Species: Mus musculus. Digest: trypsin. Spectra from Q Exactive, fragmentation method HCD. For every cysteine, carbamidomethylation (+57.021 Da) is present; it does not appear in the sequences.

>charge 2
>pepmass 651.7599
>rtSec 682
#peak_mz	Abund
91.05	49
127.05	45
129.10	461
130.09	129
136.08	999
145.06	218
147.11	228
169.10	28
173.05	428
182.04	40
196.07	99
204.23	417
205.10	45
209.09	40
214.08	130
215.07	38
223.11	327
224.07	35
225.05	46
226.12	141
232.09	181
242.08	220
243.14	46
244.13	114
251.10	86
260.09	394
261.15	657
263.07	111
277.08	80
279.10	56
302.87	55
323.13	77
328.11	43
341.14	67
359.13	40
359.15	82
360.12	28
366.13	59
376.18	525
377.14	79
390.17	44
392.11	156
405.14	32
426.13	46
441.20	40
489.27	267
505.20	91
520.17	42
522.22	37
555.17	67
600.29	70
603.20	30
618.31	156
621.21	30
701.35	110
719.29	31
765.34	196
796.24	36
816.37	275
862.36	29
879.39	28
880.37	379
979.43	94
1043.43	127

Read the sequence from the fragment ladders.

Neutral mass 1301.505 Da (precursor m/z 651.7599, 2+).

Take water plus a proton (19.018) as the start and read the y series from the C-terminus:
y1 147.11: +128.09 = K
y2 261.15: +114.04 = N
y3 376.18: +115.03 = D
y4 489.27: +113.09 = L/I
y5 618.31: +129.04 = tentatively E
y6 765.34: +147.03 = M(+15.99)
y7 880.37: +115.03 = D
y8 1043.43: +163.06 = Y
What is left from the last y ion to MH+: 259.08 = possibly C(+57.02) + V, or M + Q

Beginning at a proton (1.007), read the b ions from the N-terminus:
b2 173.05: +172.04 = possibly D + G
b3 260.09: +87.04 = S

So far the sequence reads {172.04}SYDM[Oxidation]{129.04}LDNK, with masses in place of the unread parts. Mass does not tell L from I, so L stands for either.

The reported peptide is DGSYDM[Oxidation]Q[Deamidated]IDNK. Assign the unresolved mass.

The gap of 172.04 is DG, calculated 172.048.
The gap of 129.04 is Q[Deamidated], calculated 129.043.
Total: 1301.508 Da calculated, 1301.505 Da from the precursor.

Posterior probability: 0.99
What each peak is: 136.08 imm. Y; 261.15 y2; 376.18 y3; 129.10 y1-H2O; 173.05 b2; 260.09 b3; 880.37 y7; 223.11 SY-CO internal; 816.37 y7-CH4SO; 489.27 y4; 147.11 y1; 242.08 b3-H2O; 145.06 a2; 765.34 y6; 232.09 a3; 618.31 y5; 392.11 DM[Oxidation]Q[Deamidated] internal; 130.09 y1-NH3; 1043.43 y8; 244.13 y2-NH3; 263.07 DM[Oxidation] internal; 701.35 y6-CH4SO; 979.43 y8-CH4SO; 505.20 DM[Oxidation]Q[Deamidated]I internal; 251.10 SY internal; 359.15 y3-NH3; 277.08 M[Oxidation]Q[Deamidated] internal; 600.29 y5-H2O; 555.17 YDM[Oxidation]Q[Deamidated] internal; 366.13 SYD internal; 279.10 YD internal; 426.13 YDM[Oxidation] internal; 243.14 y2-H2O; 390.17 M[Oxidation]Q[Deamidated]I internal; 520.17 b5-H2O; 522.22 y8++; 796.24 b7-H2O; 405.14 b4-H2O; 621.21 b6-CH4SO; 862.36 y7-H2O